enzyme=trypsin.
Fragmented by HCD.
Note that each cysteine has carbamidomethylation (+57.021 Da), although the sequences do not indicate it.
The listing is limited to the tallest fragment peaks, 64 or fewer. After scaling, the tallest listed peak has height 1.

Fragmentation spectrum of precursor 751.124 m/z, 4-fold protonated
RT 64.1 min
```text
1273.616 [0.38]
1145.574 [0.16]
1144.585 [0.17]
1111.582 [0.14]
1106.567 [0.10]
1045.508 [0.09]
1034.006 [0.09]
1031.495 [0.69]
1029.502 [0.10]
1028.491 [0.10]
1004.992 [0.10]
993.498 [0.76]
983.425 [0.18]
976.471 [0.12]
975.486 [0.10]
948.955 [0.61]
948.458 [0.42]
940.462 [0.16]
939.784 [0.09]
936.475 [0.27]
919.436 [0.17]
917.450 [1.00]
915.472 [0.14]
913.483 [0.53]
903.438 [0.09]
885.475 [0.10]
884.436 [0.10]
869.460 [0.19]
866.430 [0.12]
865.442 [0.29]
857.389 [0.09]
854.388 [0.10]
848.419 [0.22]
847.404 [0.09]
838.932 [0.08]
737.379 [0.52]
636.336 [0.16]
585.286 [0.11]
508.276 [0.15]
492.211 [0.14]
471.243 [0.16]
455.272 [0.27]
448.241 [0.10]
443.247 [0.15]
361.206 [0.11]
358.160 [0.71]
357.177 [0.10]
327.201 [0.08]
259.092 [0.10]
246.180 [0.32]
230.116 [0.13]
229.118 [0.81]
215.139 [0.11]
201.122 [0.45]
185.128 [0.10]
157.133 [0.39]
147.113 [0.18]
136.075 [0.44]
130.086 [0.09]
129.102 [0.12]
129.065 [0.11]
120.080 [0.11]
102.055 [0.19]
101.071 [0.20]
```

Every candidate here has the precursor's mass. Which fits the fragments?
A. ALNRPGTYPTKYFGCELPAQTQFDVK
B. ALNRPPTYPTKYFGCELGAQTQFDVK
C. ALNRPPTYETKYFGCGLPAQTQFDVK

Option B: ALNRPPTYPTKYFGCELGAQTQFDVK. For the b and y ions, the match counts are 12 for A, 18 for B and 13 for C.

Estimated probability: 0.99
Peak assignments: 101.071 = immonium Q, 102.055 = immonium E, 120.080 = immonium F, 129.065 = internal GA, 129.102 = y1-H2O, 130.086 = y1-NH3, 136.075 = immonium Y, 147.113 = y1, 157.133 = a2, 185.128 = b2, 246.180 = y2, 327.201 = internal PTK, 361.206 = y3, 448.241 = b8-H2O++, 455.272 = b4, 508.276 = y4, 636.336 = y5, 737.379 = y6, 848.419 = y7-NH3, 865.442 = y7, 913.483 = b8, 919.436 = b24+++, 936.475 = y8, 939.784 = y24+++, 948.458 = b16++, 948.955 = b16++ M+1, 975.486 = y9-H2O, 976.471 = y9-NH3, 993.498 = y9, 1004.992 = b17++, 1106.567 = y10, 1111.582 = b10